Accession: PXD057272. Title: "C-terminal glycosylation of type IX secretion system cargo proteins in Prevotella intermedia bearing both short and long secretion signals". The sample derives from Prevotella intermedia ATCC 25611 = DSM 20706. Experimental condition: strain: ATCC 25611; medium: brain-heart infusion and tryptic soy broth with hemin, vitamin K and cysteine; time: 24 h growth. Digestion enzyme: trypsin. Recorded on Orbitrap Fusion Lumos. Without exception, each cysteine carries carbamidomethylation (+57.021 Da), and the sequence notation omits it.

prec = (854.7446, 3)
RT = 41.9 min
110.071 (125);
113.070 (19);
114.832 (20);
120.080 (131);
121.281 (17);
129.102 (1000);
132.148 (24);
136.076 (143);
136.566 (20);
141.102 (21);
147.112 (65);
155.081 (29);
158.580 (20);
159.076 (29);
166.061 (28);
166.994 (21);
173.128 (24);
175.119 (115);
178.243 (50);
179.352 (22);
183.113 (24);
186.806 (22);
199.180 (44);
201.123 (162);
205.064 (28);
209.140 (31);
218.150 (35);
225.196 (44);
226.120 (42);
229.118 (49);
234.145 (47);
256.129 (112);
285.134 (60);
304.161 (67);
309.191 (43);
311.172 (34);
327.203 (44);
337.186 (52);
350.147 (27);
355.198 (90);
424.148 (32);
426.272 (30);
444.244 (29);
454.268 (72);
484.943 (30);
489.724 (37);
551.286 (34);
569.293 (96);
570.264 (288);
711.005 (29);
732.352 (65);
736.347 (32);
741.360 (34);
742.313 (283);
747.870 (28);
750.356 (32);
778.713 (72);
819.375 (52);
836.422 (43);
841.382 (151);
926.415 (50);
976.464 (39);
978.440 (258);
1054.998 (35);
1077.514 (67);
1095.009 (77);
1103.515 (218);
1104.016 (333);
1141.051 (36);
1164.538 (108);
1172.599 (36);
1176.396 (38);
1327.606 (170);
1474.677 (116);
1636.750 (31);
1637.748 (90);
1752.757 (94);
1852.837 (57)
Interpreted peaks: y1 +R at 175.119 | y2 +E at 304.161 | y4 +HE at 570.264 | y6 +GD at 742.313 | y7 +V at 841.382 | y8 +H at 978.440 | y8++ at 489.724 | y9 +V at 1077.514 | y10 +S at 1164.538 | y11 +Y at 1327.606 | y12 +F at 1474.677 | y13 +Y at 1637.748 | y13++ at 819.375 | y14 +D at 1752.757 | y15++ +V at 926.415 | y18++ +GTV at 1054.998 | y19++ +P at 1103.515 | y20+++ +K at 778.713 | b2 +DI at 229.118 | b4 +KP at 454.268 | y19-NH3++ at 1095.009 | a2 at 201.123 | a4 at 426.272 | int. PG at 155.081 | int. GT at 159.076 | int. PGT at 256.129 | int. PGTV at 355.198 | int. PGTVVD at 569.293 | imm H at 110.071 | imm F at 120.080 | imm Y at 136.076 | y19++ 13C at 1104.016
Best match: DIKPGTVVDYFYSVHVGDHEER
ID confidence: 0.99
PTMs: none | Elemental formula: C115H168N30O37 | Error: -2.6 ppm | Explained intensity: 59% | Bond coverage: 16 of 21 | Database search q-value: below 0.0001 | Precursor neutral mass: 2561.212 Da | Order not shown by the fragments: D1-I2, G5-V7, G17-D18, H19-E20